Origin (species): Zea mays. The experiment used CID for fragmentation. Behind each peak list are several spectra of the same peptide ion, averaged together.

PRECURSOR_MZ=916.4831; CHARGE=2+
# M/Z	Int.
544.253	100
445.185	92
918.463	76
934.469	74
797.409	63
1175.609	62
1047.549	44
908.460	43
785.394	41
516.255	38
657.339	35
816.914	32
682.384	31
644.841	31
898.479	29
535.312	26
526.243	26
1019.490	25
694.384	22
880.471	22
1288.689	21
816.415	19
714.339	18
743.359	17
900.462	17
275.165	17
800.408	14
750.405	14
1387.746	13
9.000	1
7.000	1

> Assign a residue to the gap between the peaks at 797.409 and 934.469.
Taking the difference yields 137.060, in agreement with histidine (H), residue mass 137.059.

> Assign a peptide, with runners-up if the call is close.
SIDEVIQIHDFFLQK [0.99]

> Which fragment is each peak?
275.165	y2
535.312	y4
682.384	y5
797.409	y6
934.469	y7
1047.549	y8
1175.609	y9
1288.689	y10
644.841	y10²⁺
1387.746	y11
694.384	y11²⁺
816.415	y13²⁺
445.185	b4
544.253	b5
657.339	b6
785.394	b7
898.479	b8
526.243	b5-H2O
880.471	b8-H2O
714.339	b12-NH3²⁺
516.255	a5
816.914	y13²⁺ M+1

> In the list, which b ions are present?
b4, b5, b6, b7 and b8.

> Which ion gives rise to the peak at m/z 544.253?
Ion b5 is the peak at m/z 544.253: the first 5 residues (SIDEV), charge 1+.